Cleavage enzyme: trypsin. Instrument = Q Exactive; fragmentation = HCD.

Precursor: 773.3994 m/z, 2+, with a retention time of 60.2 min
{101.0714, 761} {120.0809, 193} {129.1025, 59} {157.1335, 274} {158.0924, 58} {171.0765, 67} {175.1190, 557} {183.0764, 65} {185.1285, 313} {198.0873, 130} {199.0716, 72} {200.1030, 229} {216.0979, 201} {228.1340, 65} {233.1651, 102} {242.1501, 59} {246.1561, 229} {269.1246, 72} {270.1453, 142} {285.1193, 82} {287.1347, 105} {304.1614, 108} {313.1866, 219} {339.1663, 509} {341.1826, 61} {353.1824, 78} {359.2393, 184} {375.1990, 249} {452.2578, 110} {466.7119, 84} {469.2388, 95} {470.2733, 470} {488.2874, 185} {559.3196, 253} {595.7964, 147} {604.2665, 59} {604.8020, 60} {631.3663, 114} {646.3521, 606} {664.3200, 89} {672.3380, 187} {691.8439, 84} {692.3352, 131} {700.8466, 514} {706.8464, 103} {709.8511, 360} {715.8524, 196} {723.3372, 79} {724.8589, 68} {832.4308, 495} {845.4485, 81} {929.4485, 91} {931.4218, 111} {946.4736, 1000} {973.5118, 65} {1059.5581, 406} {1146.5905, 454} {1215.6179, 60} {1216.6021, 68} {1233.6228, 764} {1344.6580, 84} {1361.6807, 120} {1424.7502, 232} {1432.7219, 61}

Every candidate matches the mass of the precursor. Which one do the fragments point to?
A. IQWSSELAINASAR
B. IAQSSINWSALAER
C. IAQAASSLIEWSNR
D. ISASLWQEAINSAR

B (IAQSSINWSALAER).

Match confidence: 90%
Marked peaks:
175.1190  y1
304.1614  y2
375.1990  y3
488.2874  y4
559.3196  y5
646.3521  y6
832.4308  y7
946.4736  y8
1059.5581  y9
1146.5905  y10
1233.6228  y11
1361.6807  y12
1432.7219  y13
185.1285  b2
313.1866  b3
158.0924  y1-NH3
287.1347  y2-NH3
470.2733  y4-H2O
929.4485  y8-NH3
1215.6179  y11-H2O
1216.6021  y11-NH3
1344.6580  y12-NH3
672.3380  y12-H2O^2
469.2388  b5-H2O
157.1335  a2
198.0873  internal-QS-H2O
200.1030  internal-AQ
216.0979  internal-QS
228.1340  internal-IN
101.0714  Q immonium